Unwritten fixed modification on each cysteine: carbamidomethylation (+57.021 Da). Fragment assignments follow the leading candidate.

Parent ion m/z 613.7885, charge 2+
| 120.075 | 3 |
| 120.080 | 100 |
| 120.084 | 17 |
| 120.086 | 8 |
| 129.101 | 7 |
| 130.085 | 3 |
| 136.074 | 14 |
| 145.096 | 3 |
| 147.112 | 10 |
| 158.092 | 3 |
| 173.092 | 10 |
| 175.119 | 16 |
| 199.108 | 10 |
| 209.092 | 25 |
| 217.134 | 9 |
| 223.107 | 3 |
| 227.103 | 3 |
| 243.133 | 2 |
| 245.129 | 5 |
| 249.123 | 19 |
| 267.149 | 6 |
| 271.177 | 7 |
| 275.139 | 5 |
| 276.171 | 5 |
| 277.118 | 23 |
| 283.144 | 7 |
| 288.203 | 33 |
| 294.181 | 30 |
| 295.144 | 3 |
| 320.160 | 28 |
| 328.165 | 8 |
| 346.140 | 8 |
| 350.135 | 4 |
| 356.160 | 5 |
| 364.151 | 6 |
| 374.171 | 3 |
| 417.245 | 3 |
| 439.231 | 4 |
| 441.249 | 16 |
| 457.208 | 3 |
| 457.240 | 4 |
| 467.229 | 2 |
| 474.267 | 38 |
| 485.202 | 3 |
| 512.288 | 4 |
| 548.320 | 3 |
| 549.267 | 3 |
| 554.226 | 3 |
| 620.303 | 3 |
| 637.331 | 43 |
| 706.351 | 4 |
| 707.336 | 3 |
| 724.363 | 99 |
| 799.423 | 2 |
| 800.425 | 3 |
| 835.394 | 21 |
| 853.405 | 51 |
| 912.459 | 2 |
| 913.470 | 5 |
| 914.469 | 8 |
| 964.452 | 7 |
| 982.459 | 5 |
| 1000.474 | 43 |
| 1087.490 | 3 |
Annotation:
m/z 175.119: y1
m/z 288.203: y2
m/z 417.245: y3
m/z 474.267: y4
m/z 637.331: y5
m/z 724.363: y6
m/z 853.405: y7
m/z 1000.474: y8
m/z 549.267: y9²⁺
m/z 227.103: b2
m/z 374.171: b3
m/z 158.092: y1-NH3
m/z 271.177: y2-NH3
m/z 457.240: y4-NH3
m/z 620.303: y5-NH3
m/z 706.351: y6-H2O
m/z 707.336: y6-NH3
m/z 835.394: y7-H2O
m/z 982.459: y8-H2O
m/z 209.092: b2-H2O
m/z 356.160: b3-H2O
m/z 485.202: b4-H2O
m/z 199.108: a2
m/z 217.134: internal-PF-CO
m/z 243.133: internal-EL
m/z 245.129: internal-PF
m/z 249.123: internal-FE-CO
m/z 277.118: internal-FE
m/z 346.140: internal-FES-H2O
m/z 350.135: internal-YGE
m/z 364.151: internal-FES
m/z 120.080: F immonium
m/z 136.074: Y immonium
Potential peptides:
  EPFESYGELR: 0.99
Elemental formula: C55H79N13O19 | Precursor error: +0.8 ppm | Explained intensity: 74% | From protein: RNA-binding motif protein, X-linked-like-2 (RBMXL2, O75526) | Position in protein: 281-290 | Protein's organism: Homo sapiens | Observed mass: 1225.562 Da

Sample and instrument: Sample: Homo sapiens. Conditions of this sample: clinical group: histologically normal; time: adult; material: testis; extract: basic reversed-phase peptide fractionation; method: basic reversed-phase fractionation, LTQ Orbitrap Elite; fraction: 21. The proteins had been digested by trypsin. The spectra were recorded with HCD fragmentation.